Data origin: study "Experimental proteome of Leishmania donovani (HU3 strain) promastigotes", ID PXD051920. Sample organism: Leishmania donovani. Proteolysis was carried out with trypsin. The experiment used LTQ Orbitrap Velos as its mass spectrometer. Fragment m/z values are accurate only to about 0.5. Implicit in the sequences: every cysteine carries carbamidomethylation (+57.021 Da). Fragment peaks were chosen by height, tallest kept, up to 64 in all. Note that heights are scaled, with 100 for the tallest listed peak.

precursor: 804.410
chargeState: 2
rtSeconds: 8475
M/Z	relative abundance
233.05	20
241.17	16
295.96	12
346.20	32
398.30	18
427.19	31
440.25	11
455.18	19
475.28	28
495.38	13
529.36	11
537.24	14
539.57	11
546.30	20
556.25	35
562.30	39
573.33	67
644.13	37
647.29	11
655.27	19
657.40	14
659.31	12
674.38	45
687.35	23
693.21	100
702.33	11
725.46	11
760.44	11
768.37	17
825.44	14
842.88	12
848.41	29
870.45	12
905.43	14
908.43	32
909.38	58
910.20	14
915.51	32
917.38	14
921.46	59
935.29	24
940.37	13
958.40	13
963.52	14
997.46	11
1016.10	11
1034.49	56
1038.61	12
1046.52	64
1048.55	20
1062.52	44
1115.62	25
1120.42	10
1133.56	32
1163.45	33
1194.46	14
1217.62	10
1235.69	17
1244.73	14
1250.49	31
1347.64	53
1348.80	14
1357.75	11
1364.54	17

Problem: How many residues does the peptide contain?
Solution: 14 amino acid residues.

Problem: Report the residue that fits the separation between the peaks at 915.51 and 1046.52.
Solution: Delta = 131.01; match: methionine (M) (residue mass 131.04).

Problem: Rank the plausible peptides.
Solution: FLPSEIEVMSEAQK
Conf.: 99%

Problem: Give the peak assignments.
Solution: 346.20 is y3; 427.19 is b4-H2O; 475.28 is y4; 546.30 is a5; 556.25 is b5-H2O; 562.30 is y5; 659.31 is a6; 674.38 is y12²⁺; 687.35 is b6; 693.21 is y6; 915.51 is b8; 921.46 is y8; 1034.49 is y9; 1046.52 is b9; 1115.62 is b10-H2O; 1133.56 is b10; 1163.45 is y10; 1250.49 is y11; 1347.64 is y12; 1348.80 is y12 13C

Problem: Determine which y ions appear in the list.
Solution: y3, y4, y5, y6, y8, y9, y10, y11 and y12.

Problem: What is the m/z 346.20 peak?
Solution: m/z 346.20 is labelled y3, which refers to the last 3 residues (AQK), charge 1+.